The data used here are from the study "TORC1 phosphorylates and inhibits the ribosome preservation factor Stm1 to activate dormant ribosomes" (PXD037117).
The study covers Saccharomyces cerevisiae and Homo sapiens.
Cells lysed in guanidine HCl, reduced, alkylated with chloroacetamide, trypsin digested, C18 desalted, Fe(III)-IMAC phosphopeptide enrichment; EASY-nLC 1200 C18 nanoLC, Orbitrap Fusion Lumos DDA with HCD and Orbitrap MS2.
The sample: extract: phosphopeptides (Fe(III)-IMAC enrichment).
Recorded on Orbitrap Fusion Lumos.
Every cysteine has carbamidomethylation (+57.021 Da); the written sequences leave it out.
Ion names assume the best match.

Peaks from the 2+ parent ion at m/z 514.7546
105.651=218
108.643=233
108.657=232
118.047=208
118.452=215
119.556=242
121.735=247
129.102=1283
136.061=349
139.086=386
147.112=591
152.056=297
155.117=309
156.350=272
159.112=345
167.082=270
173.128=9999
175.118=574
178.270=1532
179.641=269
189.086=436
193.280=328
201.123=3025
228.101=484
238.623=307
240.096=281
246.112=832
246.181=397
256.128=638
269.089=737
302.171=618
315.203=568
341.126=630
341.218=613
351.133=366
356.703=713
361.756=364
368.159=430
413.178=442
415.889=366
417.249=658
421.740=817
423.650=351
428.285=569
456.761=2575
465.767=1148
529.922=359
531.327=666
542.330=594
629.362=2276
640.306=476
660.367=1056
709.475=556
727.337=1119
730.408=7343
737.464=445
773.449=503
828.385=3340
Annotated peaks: 147.112 -> y1 | 246.181 -> y2 | 413.178 -> y3 | 640.306 -> y5 | 727.337 -> y6 | 828.385 -> y7 | 201.123 -> b2 | 302.171 -> b3 | 129.102 -> y1-H2O | 315.203 -> y3-H3PO4 | 428.285 -> y4-H3PO4 | 542.330 -> y5-H3PO4 | 629.362 -> y6-H3PO4 | 730.408 -> y7-H3PO4 | 173.128 -> a2 | 465.767 -> prec-H3PO4++ | 189.086 -> internal TS
Leading candidate: SLTSNIS[Phospho]VK - very high
Chemical formula: C40H74N11O18P
Monoisotopic mass: 1027.4951 Da
Precursor mass error: -0.4 ppm
Share of listed intensity explained: 62%
Backbone bonds with an ion: 6 of 8
Observed mass: 1027.495 Da